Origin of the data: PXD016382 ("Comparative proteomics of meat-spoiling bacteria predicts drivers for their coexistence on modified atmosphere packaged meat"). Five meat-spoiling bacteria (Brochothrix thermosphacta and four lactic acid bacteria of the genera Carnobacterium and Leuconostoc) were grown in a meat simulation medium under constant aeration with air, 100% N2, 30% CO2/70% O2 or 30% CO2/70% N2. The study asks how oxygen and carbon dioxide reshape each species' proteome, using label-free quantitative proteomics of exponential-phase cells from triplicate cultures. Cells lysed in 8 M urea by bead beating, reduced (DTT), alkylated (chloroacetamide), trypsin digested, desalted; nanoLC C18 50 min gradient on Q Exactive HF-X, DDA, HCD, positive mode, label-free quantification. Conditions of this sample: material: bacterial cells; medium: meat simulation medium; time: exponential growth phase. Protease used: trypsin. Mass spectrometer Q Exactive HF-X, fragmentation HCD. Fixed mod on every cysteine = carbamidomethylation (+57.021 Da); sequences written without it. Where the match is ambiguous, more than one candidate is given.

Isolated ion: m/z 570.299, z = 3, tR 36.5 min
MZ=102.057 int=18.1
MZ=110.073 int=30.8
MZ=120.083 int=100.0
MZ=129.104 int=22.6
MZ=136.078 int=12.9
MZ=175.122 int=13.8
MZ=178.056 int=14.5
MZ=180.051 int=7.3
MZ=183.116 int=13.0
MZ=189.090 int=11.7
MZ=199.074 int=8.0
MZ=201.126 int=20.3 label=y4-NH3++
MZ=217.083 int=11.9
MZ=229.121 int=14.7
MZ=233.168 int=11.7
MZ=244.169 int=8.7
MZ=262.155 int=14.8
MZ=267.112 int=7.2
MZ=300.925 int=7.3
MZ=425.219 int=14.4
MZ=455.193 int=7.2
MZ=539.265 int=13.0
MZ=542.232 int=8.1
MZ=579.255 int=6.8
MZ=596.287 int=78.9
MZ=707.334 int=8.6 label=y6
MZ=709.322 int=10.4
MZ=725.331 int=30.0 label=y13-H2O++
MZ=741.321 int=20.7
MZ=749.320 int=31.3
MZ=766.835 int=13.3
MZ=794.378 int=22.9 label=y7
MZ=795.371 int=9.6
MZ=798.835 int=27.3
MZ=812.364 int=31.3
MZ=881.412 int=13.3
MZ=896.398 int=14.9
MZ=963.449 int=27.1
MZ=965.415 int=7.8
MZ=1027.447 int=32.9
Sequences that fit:
1. KLNM(+15.99)PTTLSECGITK (confidence 60%)
2. none of these (confidence 40%)
Measured neutral mass: 1707.875 Da